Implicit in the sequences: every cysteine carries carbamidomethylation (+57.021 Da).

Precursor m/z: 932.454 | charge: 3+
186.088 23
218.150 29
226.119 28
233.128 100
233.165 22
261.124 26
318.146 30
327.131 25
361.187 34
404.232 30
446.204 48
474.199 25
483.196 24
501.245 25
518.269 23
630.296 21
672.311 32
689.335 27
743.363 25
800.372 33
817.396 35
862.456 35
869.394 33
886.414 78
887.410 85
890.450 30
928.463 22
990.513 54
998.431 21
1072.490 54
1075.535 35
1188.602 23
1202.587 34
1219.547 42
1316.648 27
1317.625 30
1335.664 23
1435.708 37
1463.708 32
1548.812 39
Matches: no peptide assigned
Neutral mass: 2794.340 Da

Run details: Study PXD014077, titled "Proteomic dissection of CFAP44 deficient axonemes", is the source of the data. The sample comes from Leishmania mexicana MHOM/GT/2001/U1103. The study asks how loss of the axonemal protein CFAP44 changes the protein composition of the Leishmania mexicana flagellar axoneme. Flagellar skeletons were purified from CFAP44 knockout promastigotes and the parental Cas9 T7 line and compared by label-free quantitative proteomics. Conditions of this sample: strain: MHOM/GT/2001/U1103 Cas9 T7; material: flagellar skeletons (axonemes) of promastigotes; genotype: parental (Cas9 T7); extract: detergent- and salt-insoluble flagellar skeleton fraction. The proteins underwent trypsin digestion. The fragmentation method was HCD, and the measurements were made on Q Exactive.